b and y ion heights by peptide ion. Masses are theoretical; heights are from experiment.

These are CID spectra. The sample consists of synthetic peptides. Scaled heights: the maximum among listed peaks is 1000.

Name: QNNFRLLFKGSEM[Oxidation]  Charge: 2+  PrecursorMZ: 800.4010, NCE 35
736.37 1000 = y12^2+
1161.65 909 = b9
1033.56 773 = b8
886.49 682 = b7
714.31 500 = y6
717.88 500 = b12^2+
567.24 409 = y5
653.36 318 = b11^2+
773.41 318 = b6
548.79 273 = y9^2+
439.15 182 = y4
660.32 182 = b5
609.84 136 = b10^2+
679.35 136 = y11^2+
1305.71 136 = b11
295.10 91 = y2
443.75 91 = b7^2+
504.22 91 = b4
827.40 91 = y7
940.48 91 = y8
1096.58 91 = y9
1218.67 91 = b10
1434.75 91 = b12
382.13 45 = y3
1243.65 45 = y10

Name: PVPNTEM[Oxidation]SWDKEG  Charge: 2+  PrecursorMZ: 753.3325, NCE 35
655.27 1000 = y11^2+
1309.54 160 = y11
721.32 90 = y6
715.82 70 = b12^2+
1173.49 30 = b10
333.18 20 = y3
704.81 20 = y12^2+
868.35 10 = y7
1098.44 10 = y9

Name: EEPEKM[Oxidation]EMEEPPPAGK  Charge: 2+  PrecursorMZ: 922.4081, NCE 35
793.37 1000 = y14^2+
566.33 591 = y6
1278.49 247 = b10
1020.40 183 = b8
1231.53 129 = y11
469.28 108 = y5
680.32 75 = y12^2+
857.89 65 = y15^2+
695.37 54 = y7
849.36 54 = b15^2+
372.22 43 = y4
760.32 43 = b6
889.36 43 = b7
542.75 32 = y10^2+
824.41 32 = y8
1149.44 32 = b9
1375.54 32 = b11
955.46 21 = y9
1084.50 21 = y10
1359.63 21 = y12
1640.68 11 = b14

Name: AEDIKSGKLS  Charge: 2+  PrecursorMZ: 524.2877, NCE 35
471.77 1000 = b9^2+
424.25 550 = y8^2+
491.28 460 = y5
847.49 390 = y8
829.44 380 = b8
316.11 360 = b3
488.77 280 = y9^2+
619.38 280 = y6
366.73 220 = y7^2+
201.09 210 = b2
415.22 180 = b8^2+
732.46 160 = y7
429.20 150 = b4
219.13 70 = y2
404.25 60 = y4
644.33 50 = b6
701.35 30 = b7
246.14 20 = y5^2+
347.23 20 = y3

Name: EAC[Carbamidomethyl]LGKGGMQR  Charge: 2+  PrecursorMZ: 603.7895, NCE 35
548.26 1000 = y5
733.38 924 = y7
503.75 759 = y9^2+
539.27 506 = y10^2+
846.46 342 = y8
361.12 240 = b3
676.36 240 = y6
491.24 177 = y4
716.34 114 = b7
531.22 101 = b5
1032.46 101 = b10
423.73 89 = y8^2+
175.12 76 = y1
1006.49 76 = y9
367.19 63 = y7^2+
474.20 63 = b4
516.73 63 = b10^2+
659.32 51 = b6
201.09 38 = b2
274.63 38 = y5^2+
303.18 38 = y2
434.22 38 = y3
1077.53 38 = y10
330.16 25 = b6^2+
338.68 25 = y6^2+
387.18 25 = b8^2+
452.70 25 = b9^2+
773.36 25 = b8
904.40 25 = b9

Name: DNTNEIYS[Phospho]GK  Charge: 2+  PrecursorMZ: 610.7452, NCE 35
553.23 1000 = y9^2+
534.20 400 = y4
371.13 350 = y3
647.28 350 = y5
574.21 320 = b5
991.41 270 = y8
496.21 210 = y8^2+
890.37 210 = y7
687.29 190 = b6
776.32 180 = y6
230.08 170 = b2
331.12 100 = b3
850.36 90 = b7
445.17 60 = b4
1074.38 50 = b9
204.13 40 = y2
324.14 20 = y5^2+
388.66 20 = y6^2+

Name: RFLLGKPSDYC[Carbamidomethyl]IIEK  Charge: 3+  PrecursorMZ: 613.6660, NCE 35
715.46 1000 = b6
562.77 700 = y9^2+
587.37 320 = b5
530.34 290 = b4
1124.53 290 = y9
825.42 210 = y6
725.88 190 = b12^2+
507.79 160 = b9^2+
1027.48 160 = y8
846.94 150 = b14^2+
940.44 140 = y7
782.42 130 = b13^2+
389.24 80 = y3
406.76 80 = b7^2+
417.26 80 = b3
502.32 80 = y4
662.35 80 = y5
669.34 80 = b11^2+
711.87 70 = y12^2+
1014.57 70 = b9
276.16 60 = y2
589.32 50 = b10^2+
768.41 50 = y13^2+
841.94 50 = y14^2+
251.67 30 = y4^2+
304.18 20 = b2
450.28 20 = b8^2+
655.33 20 = y11^2+
358.23 10 = b6^2+
626.82 10 = y10^2+
812.51 10 = b7

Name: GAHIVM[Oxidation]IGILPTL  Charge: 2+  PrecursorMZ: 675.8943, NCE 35
1021.59 1000 = b10
330.20 470 = y3
908.50 270 = b9
443.29 200 = y4
647.38 140 = y12^2+
610.35 80 = b12^2+
738.40 60 = b7
559.82 40 = b11^2+
613.39 30 = y6
233.15 20 = y2
511.30 20 = b10^2+
625.31 20 = b6
478.28 10 = b5
726.48 10 = y7
873.51 10 = y8